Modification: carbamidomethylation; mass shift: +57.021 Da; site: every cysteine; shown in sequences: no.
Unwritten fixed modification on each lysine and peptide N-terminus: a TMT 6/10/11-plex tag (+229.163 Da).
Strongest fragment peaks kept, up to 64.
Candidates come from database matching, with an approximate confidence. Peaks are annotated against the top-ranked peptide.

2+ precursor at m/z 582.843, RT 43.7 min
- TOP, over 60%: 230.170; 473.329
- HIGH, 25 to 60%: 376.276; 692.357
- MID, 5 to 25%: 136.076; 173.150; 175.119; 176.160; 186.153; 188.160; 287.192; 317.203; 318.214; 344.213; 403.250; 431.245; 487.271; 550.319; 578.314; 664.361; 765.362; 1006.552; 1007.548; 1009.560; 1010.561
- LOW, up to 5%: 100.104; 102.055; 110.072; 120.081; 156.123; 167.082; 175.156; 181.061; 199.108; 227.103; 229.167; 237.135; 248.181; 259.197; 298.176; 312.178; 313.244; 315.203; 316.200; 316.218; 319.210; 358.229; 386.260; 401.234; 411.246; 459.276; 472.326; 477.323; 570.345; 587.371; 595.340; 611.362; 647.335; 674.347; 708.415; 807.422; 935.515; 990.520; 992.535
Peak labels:
y1 376.276
y2 473.329
y3 587.371
b1 287.192
b2 344.213
b3 431.245
b4 578.314
b5 692.357
y3-17 570.345
b5-18 674.347
a1 259.197
a2 316.218
a3 403.250
a4 550.319
a5 664.361
immonium F 120.081
cleaved tag 230.170
First choice: GGSFNPK
Chance of being right: 99%
Modifications: only the fixed ones | Theoretical neutral mass: 1163.6705 Da | Intensity explained: 61% | Backbone bonds with an ion: 6 of 6 | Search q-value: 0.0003 | From protein: Photosystem II Psb31 protein domain-containing protein (EHUX00137_LOCUS14896, A0A7S3S662) | Location: 161-167 | Neutral mass: 1163.671 Da

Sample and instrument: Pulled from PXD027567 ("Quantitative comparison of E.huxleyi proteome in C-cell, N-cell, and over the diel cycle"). Material from Emiliania huxleyi was analysed. Digestion of the proteins employed trypsin. For these measurements the instrument was Q Exactive HF and fragmentation was done by HCD.